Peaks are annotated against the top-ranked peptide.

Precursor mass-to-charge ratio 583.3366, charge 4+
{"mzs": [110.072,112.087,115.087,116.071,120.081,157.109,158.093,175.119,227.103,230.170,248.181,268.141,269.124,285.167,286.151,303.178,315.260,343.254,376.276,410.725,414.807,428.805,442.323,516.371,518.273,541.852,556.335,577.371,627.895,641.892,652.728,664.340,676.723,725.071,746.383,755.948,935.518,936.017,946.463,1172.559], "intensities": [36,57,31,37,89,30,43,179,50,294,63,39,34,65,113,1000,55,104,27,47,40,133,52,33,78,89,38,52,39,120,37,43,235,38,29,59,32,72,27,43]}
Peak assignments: {"175.119": "y1", "303.178": "y2", "664.340": "y5", "410.725": "y6 2+", "343.254": "b1", "442.323": "b2", "428.805": "b4 2+", "541.852": "b6 2+", "577.371": "b7 2+", "641.892": "b8 2+", "755.948": "b10 2+", "556.335": "b11 3+", "676.723": "b14 3+", "157.109": "y1-H2O", "158.093": "y1-NH3", "285.167": "y2-H2O", "286.151": "y2-NH3", "315.260": "a1", "227.103": "internal PE", "518.273": "internal DRFV", "112.087": "immonium R-NH3", "120.081": "immonium F", "230.170": "cleaved tag"}
ID: (tmt)-LVGK(tmt)PEAEIDRFVDQR
Confidence: 99%
Also possible: none
PTMs: a TMT 6/10/11-plex tag on the N-terminus and a TMT 6/10/11-plex tag on K4 | Molecular formula: C98[13C]8H174N26[15N]2O30 | Theoretical neutral mass: 2329.3160 Da | Precursor error: +0.6 ppm | Intensity explained: 82% | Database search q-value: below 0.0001 | Neutral mass: 2329.317 Da

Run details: The specimen is from Synechococcus elongatus PCC 7942 = FACHB-805. Experimental condition: strain: PCC 7942. Digestion: trypsin. Data acquired on Q Exactive HF.